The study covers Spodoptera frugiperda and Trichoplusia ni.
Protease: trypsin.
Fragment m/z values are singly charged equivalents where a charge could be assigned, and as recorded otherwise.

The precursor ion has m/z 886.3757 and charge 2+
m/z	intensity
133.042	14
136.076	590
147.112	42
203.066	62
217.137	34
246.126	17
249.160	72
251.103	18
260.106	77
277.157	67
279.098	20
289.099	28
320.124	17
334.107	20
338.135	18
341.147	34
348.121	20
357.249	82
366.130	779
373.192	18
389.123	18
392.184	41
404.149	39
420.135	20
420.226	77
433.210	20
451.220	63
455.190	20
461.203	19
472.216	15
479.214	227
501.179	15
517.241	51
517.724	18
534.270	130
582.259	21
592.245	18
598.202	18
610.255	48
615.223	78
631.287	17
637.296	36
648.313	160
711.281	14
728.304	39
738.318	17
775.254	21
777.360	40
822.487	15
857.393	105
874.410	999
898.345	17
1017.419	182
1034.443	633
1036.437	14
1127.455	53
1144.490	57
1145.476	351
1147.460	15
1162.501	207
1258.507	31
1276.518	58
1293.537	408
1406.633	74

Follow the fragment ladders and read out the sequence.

Precursor m/z = 886.3757, charge = 2+, neutral mass = 1770.737 Da.

y ions in order from the C-terminus, measured from water plus a proton (19.018):
y1 147.112: +128.094 = K
y3 420.226: +273.114 = possibly C(+57.02) + L/I, or S + W (order not shown)
y4 534.270: +114.044 = N
y5 648.313: +114.043 = N
y6 777.360: +129.047 = E
y7 874.410: +97.050 = P
y8 1034.443: +160.033 = C(+57.02)
y9 1162.501: +128.058 = Q
y10 1293.537: +131.036 = M
y11 1406.633: +113.096 = L/I
Going from the last y ion to the whole peptide (MH+): 365.11 = an unread stretch

Reading from the N-terminal end, the b series starts at a proton (1.007):
b2 203.066: +202.059 = possibly A + M, or D + S (order not shown)
b3 366.130: +163.064 = Y
b4 479.214: +113.084 = L/I
b5 610.255: +131.041 = M
b6 738.318: +128.063 = Q
b7 898.345: +160.027 = C(+57.02)

What the steps support is <gap 202.059>YLMQC[Carbamidomethyl]PENN<gap 273.114>K; they leave the rest open. Mass does not tell L from I, so L stands for either.

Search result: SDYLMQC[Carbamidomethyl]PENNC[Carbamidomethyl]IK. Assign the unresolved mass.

SD weighs 202.059, for the gap of 202.059.
C[Carbamidomethyl]I weighs 273.115, for the gap of 273.114.
Total: 1770.738 Da calculated, 1770.737 Da from the precursor.

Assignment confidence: confident
Fragment assignments: 133.04 imm(C(cam)), 136.08 imm(Y), 147.11 y1, 203.07 b2, 249.16 YL-CO internal, 251.10 DY-CO internal, 260.11 MQ internal, 277.16 YL internal, 279.10 DY internal, 289.10 QC[Carbamidomethyl] internal, 338.14 a3, 341.15 PEN internal, 348.12 b3-H2O, 366.13 b3, 373.19 LMQ internal, 389.12 NNC[Carbamidomethyl] internal, 392.18 DYL internal, 420.14 MQC[Carbamidomethyl] internal, 420.23 y3, 451.22 a4, 455.19 PENN internal, 461.20 b4-H2O, 479.21 b4, 501.18 C[Carbamidomethyl]PEN internal, 517.24 y4-NH3, 517.72 y8^2, 534.27 y4, 582.26 a5, 592.25 b5-H2O, 610.26 b5, 615.22 PENNC[Carbamidomethyl] internal, 631.29 y5-NH3, 648.31 y5, 728.30 PENNC[Carbamidomethyl]I internal, 738.32 b6, 777.36 y6, 857.39 y7-NH3, 874.41 y7, 898.35 b7, 1017.42 y8-NH3, 1034.44 y8, 1144.49 y9-H2O, 1145.48 y9-NH3, 1162.50 y9, 1276.52 y10-NH3, 1293.54 y10, 1406.63 y11